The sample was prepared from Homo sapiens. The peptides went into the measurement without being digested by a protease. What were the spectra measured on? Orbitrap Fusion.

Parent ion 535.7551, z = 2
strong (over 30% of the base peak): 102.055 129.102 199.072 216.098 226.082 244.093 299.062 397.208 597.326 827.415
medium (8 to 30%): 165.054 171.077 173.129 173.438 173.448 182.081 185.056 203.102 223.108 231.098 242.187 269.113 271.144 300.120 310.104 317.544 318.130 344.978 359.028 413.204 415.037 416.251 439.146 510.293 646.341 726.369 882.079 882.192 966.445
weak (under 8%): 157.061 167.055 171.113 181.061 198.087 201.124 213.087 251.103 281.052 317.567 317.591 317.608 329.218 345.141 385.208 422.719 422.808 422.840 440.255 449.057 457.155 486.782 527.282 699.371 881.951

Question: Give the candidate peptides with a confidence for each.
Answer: NETESLKSY
Est. probability: 0.99

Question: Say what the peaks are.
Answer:
397.21  y3
216.10  a2
597.33  y5
226.08  b2-H2O
244.09  b2
102.06  Imm-E
827.42  y7
318.13  int. TES
269.11  y2
300.12  int. TES-H2O
182.08  y1
726.37  y6
510.29  y4
416.25  int. SLKS
457.16  b4-NH3
345.14  b3
329.22  int. SLK
251.10  y2-H2O

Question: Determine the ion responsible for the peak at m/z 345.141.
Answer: The signal at m/z 345.141 corresponds to b3, namely the first 3 residues (NET), charge 1+.

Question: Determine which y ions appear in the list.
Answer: y1, y2, y3, y4, y5, y6 and y7.

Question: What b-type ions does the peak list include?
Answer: b2 and b3.

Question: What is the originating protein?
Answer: Metastasis-associated protein MTA1 (MTA1, Q13330), residues 132 to 140.